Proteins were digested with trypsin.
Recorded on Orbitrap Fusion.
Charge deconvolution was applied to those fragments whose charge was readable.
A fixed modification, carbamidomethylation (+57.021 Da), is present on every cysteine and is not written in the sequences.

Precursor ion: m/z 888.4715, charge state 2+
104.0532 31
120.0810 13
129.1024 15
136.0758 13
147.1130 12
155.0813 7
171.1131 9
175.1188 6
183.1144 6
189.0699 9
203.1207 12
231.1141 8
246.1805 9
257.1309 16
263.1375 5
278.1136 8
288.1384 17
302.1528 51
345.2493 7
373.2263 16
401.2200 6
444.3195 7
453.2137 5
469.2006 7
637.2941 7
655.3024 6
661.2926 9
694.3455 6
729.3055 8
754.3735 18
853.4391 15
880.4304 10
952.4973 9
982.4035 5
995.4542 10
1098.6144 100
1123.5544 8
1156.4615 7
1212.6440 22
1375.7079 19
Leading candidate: IGMVYNPGEANSVVVVK (0.99)
Formula: C79H130N20O24S
Calculated mass: 1774.9288 Da
Precursor error: -0.2 ppm
Intensity explained: 72%
Backbone bonds with an ion: 9 of 16
Order taken from the database: I1-G2, P7-V13
Peak identities: y1 (147.1130), y2 (246.1805), y3 (345.2493), y4 (444.3195), y11 (1098.6144), y12 (1212.6440), y13 (1375.7079), b2 (171.1131), b3 (302.1528), b4 (401.2200), y1-H2O (129.1024), b6-NH3 (661.2926), a4 (373.2263), int(PG) (155.0813), int(GM) (189.0699), int(MV-CO) (203.1207), int(MV) (231.1141), int(VY) (263.1375), int(YN) (278.1136), int(GMV) (288.1384), int(PGEAN) (469.2006), immonium M (104.0532), immonium Y (136.0758)